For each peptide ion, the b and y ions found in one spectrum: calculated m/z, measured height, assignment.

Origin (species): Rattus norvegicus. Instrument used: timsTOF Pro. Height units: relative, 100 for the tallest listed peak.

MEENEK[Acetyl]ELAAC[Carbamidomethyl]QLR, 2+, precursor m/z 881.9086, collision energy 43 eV
288.203 (76) [y2] / 390.133 (40) [b3] / 416.262 (53) [y3] /
504.176 (24) [b4] / 576.292 (68) [y4] / 633.218 (29) [b5] /
647.329 (65) [y5] / 718.366 (100) [y6] / 803.324 (37) [b6] /
831.451 (36) [y7] / 932.367 (8) [b7] / 960.493 (43) [y8] /
1045.451 (42) [b8] / 1116.488 (72) [b9] / 1130.599 (41) [y9] /
1187.525 (58) [b10] / 1259.641 (58) [y10] / 1373.684 (41) [y11]

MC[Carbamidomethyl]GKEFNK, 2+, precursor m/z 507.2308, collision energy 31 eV
261.156 (88) [y2] / 292.078 (50) [b2] / 408.224 (39) [y3] /
537.267 (100) [y4] / 606.237 (59) [b5] / 665.362 (24) [y5] /
722.383 (9) [y6] / 753.306 (34) [b6] / 867.349 (14) [b7] /
882.414 (36) [y7]

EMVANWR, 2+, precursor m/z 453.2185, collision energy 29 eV
361.198 (40) [y2] / 475.241 (83) [y3] / 546.278 (100) [y4] /
645.347 (50) [y5] / 776.387 (34) [y6]

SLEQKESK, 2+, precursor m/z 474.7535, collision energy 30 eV
363.187 (22) [y3] / 491.282 (34) [y4] / 619.341 (36) [y5] /
715.362 (20) [b6] / 748.384 (100) [y6] / 861.468 (13) [y7]

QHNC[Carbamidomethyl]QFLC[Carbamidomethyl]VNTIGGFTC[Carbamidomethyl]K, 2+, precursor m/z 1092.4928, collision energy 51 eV
668.257 (61) [b5] / 669.302 (84) [y6] / 782.387 (100) [y7] /
883.434 (46) [y8] / 928.409 (35) [b7] / 997.477 (48) [y9] /
1256.576 (60) [y11] / 1369.660 (31) [y12]

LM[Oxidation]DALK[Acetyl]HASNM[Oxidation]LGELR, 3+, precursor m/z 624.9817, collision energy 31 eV
376.154 (57) [b3] / 434.223 (91) [b7²⁺] / 474.267 (91) [y4] /
572.282 (91) [y10²⁺] / 587.351 (23) [y5] / 643.797 (84) [b11²⁺] /
657.335 (46) [y11²⁺] / 713.877 (67) [y12²⁺] / 734.387 (77) [y6] /
749.396 (20) [y13²⁺] / 806.909 (100) [y14²⁺] / 848.429 (50) [y7] /
880.427 (95) [y15²⁺] / 935.461 (70) [y8] / 1006.499 (11) [y9] /
1143.557 (43) [y10]

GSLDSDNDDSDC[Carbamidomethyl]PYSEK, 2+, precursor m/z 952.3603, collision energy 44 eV
258.145 (21) [b3] / 363.187 (42) [y3] / 373.172 (26) [b4] /
460.204 (22) [b5] / 526.251 (17) [y4] / 575.231 (26) [b6] /
623.304 (100) [y5] / 689.274 (19) [b7] / 783.334 (29) [y6] /
804.301 (22) [b8] / 898.361 (16) [y7] / 919.328 (22) [b9] /
985.393 (15) [y8] / 1006.360 (18) [b10] / 1100.420 (18) [y9] /
1121.386 (10) [b11] / 1215.447 (21) [y10] / 1281.417 (15) [b12] /
1329.490 (21) [y11] / 1531.549 (7) [y13] / 1646.576 (3) [y14]

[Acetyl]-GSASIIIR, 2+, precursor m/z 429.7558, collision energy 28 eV
288.203 (51) [y2] / 345.140 (100) [b4] / 401.287 (71) [y3] /
514.371 (75) [y4] / 672.440 (93) [y6] / 759.472 (74) [y7]

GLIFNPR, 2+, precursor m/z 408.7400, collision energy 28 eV
272.172 (47) [y2] / 386.215 (26) [y3] / 533.283 (100) [y4] /
646.367 (67) [y5] / 759.451 (44) [y6]

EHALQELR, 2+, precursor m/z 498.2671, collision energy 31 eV
267.109 (34) [b2] / 288.203 (31) [y2] / 338.146 (37) [b3] /
417.246 (13) [y3] / 545.304 (45) [y4] / 579.289 (18) [b5] /
658.388 (31) [y5] / 729.425 (100) [y6]